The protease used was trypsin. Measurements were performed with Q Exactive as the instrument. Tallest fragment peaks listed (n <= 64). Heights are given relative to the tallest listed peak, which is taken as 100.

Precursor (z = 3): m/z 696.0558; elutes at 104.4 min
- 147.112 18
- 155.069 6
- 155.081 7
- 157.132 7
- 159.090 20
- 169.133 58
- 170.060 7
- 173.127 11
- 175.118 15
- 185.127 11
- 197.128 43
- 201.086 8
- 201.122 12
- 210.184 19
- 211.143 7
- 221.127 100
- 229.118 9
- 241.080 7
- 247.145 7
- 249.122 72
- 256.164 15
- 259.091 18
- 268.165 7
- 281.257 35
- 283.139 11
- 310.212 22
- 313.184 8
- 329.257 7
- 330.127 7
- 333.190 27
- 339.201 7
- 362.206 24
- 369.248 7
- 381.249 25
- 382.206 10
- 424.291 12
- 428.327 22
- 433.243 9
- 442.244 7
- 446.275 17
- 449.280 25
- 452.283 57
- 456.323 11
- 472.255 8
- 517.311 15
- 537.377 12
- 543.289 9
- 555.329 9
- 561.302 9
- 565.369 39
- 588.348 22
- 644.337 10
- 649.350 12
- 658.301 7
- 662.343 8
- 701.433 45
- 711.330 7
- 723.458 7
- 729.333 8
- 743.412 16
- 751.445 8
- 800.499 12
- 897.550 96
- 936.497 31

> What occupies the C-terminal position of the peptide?
K = lysine.

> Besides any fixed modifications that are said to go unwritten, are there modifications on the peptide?
No modification to report.

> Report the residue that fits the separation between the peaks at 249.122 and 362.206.
Gap 113.084: leucine or isoleucine (L/I), residue mass 113.084.

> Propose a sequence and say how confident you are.
TFIAGATVEEAVPVLAALWK [high]

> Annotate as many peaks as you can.
147.11: y(1), 333.19: y(2), 446.28: y(3), 517.31: y(4), 588.35: y(5), 701.43: y(6), 800.50: y(7), 897.55: y(8), 449.28: y(8) 2+, 249.12: b(2), 362.21: b(3), 433.24: b(4), 561.30: b(6), 662.34: b(7), 472.26: b(5)-H2O, 543.29: b(6)-H2O, 644.34: b(7)-H2O, 743.41: b(8)-H2O, 221.13: a(2), 157.13: internal IA-CO, 169.13: internal VP-CO, 173.13: internal TV-CO, 185.13: internal IA, 197.13: internal VP, 201.09: internal EA, 201.12: internal TV, 229.12: internal VE, 241.08: internal EE-H2O, 256.16: internal LAA, 259.09: internal EE, 268.17: internal AVP, 310.21: internal PVL, 313.18: internal IAGA, 330.13: internal EEA, 369.25: internal LAAL, 381.25: internal PVLA, 442.24: internal AALW, 452.28: internal PVLAA, 565.37: internal PVLAAL, 159.09: imm(W)